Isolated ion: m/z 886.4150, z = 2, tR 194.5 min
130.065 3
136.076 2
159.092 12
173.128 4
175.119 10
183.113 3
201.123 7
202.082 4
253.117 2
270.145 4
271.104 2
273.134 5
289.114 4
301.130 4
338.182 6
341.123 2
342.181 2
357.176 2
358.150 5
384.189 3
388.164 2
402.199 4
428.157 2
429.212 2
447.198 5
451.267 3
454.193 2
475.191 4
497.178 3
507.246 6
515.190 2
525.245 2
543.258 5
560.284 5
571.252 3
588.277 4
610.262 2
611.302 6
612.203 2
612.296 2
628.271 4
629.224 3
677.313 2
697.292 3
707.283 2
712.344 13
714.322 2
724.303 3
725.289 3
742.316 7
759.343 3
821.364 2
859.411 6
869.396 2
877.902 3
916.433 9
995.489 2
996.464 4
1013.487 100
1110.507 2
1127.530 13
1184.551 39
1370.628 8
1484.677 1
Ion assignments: 175.119 (y1+ +R); 338.182 (y2+ +Y); 451.267 (y3+ +L); 611.302 (y4+ +C[Carbamidomethyl]); 712.344 (y5+ +T); 859.411 (y6+ +F); 916.433 (y7+ +G); 1013.487 (y8+ +P); 507.246 (y8++); 1127.530 (y9+ +N); 1184.551 (y10+ +G); 1370.628 (y11+ +W); 1484.677 (y12+ +N); 201.123 (b2+ +IS); 402.199 (b4+ +SN); 588.277 (b5+ +W); 759.343 (b7+ +GN); 996.464 (y8-NH3+); 1110.507 (y9-NH3+); 821.364 (y14-NH3++); 183.113 (b2-H2O+); 270.145 (b3-H2O+); 384.189 (b4-H2O+); 571.252 (b5-NH3+); 628.271 (b6-NH3+); 742.316 (b7-NH3+); 173.128 (a2+); 560.284 (a5+); 877.902 (precursor-NH3++); 202.082 (SN internal); 271.104 (SSN-H2O internal); 273.134 (NW-CO internal); 289.114 (SSN internal); 301.130 (NW internal); 358.150 (NWG internal); 388.164 (SNW internal); 475.191 (SSNW internal); 136.076 (Y immonium); 159.092 (W immonium)
Call: ISSNWGNPGFTC[Carbamidomethyl]LYR, 99%
Mods: carbamidomethylation on C12
Precursor mass error: +0.4 ppm
Matched intensity: 84%
Bond coverage: 13 of 14
Measured neutral mass: 1770.815 Da
Order taken from the database: I1-S2

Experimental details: Sampled organism(s): Homo sapiens. Proteins were digested with trypsin. Fragmentation method: HCD.